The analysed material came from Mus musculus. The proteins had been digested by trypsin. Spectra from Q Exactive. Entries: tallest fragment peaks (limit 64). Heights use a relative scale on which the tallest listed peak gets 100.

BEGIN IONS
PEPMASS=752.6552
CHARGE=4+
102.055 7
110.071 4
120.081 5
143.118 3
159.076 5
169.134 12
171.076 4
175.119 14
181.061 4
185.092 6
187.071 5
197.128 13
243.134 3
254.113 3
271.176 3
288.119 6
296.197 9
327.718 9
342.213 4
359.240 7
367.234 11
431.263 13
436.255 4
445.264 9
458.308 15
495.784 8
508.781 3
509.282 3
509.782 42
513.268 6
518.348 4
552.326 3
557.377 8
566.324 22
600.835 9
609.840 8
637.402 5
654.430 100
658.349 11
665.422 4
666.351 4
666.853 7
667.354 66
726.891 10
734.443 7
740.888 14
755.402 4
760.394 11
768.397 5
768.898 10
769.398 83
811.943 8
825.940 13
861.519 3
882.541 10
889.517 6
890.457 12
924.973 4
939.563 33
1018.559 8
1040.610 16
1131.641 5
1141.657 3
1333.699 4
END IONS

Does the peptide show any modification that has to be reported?
Yes, the peptide has an iTRAQ 4-plex tag on the N-terminus and an iTRAQ 4-plex tag on K1.

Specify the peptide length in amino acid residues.
Peptide length = 25 residues.

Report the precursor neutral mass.
Subtract 1.00728 from the m/z and multiply the result by 4: 3006.592 Da.

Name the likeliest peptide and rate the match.
(itraq4)-K(itraq4)TFSHELSDFGLESTTGEVPVVAIR, confident

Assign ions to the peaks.
175.12 [y1 +R]; 359.24 [y3 +AI]; 458.31 [y4 +V]; 557.38 [y5 +V]; 654.43 [y6 +P]; 327.72 [y6++]; 882.54 [y8 +EV]; 939.56 [y9 +G]; 1040.61 [y10 +T]; 1141.66 [y11 +T]; 665.42 [b3 +(itraq4)-K(itraq4)TF]; 889.52 [b5 +SH]; 445.26 [b5++]; 1018.56 [b6 +E]; 509.78 [b6++]; 1131.64 [b7 +L]; 566.32 [b7++]; 609.84 [b8++ +S]; 1333.70 [b9 +D]; 667.35 [b9++]; 740.89 [b10++ +F]; 769.40 [b11++ +G]; 513.27 [b11+++]; 825.94 [b12++ +L]; 890.46 [b13++ +E]; 271.18 [y2-NH3]; 342.21 [y3-NH3]; 637.40 [y6-NH3]; 734.44 [b4-H2O]; 436.26 [b5-H2O++]; 600.84 [b8-H2O++]; 658.35 [b9-H2O++]; 760.39 [b11-H2O++]; 924.97 [b14-H2O++]; 861.52 [a5]; 159.08 [internal TG]; 169.13 [internal VP-CO]; 187.07 [internal GE]; 197.13 [internal VP]; 243.13 [internal EL]; 288.12 [internal TGE]; 296.20 [internal VPV]; 367.23 [internal PVVA]; 102.06 [Imm-E]; 110.07 [Imm-H]; 120.08 [Imm-F]

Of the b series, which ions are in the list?
b3, b5, b6, b7, b8, b9, b10, b11, b12 and b13.

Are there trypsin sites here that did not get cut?
Missed sites: 1, after K1.

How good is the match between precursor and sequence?
Taking 752.6549 as the calculated m/z, the error equals +0.4 ppm.